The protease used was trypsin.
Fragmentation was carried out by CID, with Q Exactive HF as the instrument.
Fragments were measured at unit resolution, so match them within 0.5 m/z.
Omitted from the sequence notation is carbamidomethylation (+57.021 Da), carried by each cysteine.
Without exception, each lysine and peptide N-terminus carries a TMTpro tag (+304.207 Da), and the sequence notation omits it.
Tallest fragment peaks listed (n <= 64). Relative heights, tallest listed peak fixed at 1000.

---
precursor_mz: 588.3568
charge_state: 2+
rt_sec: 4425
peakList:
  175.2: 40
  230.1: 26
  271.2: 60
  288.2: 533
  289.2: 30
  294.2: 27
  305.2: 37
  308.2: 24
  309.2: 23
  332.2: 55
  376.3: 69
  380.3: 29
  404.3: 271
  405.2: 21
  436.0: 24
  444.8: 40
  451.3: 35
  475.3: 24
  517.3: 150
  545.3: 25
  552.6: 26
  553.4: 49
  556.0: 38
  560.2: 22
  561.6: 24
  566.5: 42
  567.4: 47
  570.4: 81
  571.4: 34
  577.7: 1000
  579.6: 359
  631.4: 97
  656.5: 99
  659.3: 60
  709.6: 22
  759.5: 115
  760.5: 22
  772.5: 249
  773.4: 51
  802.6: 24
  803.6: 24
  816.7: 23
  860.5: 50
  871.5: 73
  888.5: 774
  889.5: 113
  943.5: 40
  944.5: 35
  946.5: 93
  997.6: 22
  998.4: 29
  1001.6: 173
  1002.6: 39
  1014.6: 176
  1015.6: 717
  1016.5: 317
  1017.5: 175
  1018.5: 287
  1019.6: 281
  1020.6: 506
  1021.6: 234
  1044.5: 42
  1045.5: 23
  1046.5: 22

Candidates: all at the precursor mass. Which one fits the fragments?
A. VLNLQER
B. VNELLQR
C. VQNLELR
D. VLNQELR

D.

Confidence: 99%
Peak annotations: 175.2 (y1), 271.2 (y2-NH3), 288.2 (y2), 376.3 (a1), 404.3 (b1), 405.2 (b1 M+1), 517.3 (b2), 545.3 (y4), 579.6 (precursor-H2O++), 631.4 (b3), 659.3 (y5), 759.5 (b4), 760.5 (b4 M+1), 772.5 (y6), 773.4 (y6 M+1), 860.5 (a5), 871.5 (b5-NH3), 888.5 (b5), 889.5 (b5 M+1), 1001.6 (b6), 1002.6 (b6 M+1)